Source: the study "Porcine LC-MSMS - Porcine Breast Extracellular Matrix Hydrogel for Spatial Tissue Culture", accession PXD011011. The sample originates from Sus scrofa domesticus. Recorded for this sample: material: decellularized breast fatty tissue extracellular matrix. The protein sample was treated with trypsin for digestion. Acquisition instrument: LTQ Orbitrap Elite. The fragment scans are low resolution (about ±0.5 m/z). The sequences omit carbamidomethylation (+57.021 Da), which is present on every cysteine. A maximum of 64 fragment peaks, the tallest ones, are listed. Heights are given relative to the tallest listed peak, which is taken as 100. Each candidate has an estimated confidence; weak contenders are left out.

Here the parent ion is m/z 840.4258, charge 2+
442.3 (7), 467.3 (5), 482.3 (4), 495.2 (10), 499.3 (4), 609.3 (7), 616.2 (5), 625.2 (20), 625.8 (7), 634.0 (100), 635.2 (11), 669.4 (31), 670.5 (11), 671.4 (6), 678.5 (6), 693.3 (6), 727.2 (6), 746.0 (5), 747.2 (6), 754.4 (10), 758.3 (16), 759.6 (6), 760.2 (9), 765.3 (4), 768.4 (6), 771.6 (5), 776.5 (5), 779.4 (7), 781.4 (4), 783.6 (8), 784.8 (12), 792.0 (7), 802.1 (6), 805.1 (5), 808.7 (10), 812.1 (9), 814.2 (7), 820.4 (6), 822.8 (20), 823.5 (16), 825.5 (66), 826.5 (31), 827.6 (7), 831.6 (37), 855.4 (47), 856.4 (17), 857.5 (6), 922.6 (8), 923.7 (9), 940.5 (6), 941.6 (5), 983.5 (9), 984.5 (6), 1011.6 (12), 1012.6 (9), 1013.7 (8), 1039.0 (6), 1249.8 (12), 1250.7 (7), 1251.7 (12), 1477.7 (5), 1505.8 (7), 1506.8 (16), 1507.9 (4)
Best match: GVAGEP[Oxidation]GRDGVP[Oxidation]GGPGLR, fair
Measured neutral mass: 1678.837 Da
Annotation: {"634.0": "y13++", "825.5": "y9", "855.4": "b9", "831.6": "precursor-H2O++", "826.5": "y9 13C", "669.4": "y7", "625.2": "y13-H2O++", "856.4": "b9 13C", "1506.8": "y16-NH3", "1249.8": "y13-NH3", "1011.6": "b11", "670.5": "y7 13C", "1012.6": "b11 13C", "812.1": "y17++", "923.7": "y10-NH3", "983.5": "a11", "922.6": "y10-H2O", "1250.7": "y13-NH3 13C", "442.3": "y4", "940.5": "y10", "768.4": "y8", "1477.7": "a17", "482.3": "y5-NH3", "1507.9": "y16-NH3 13C"}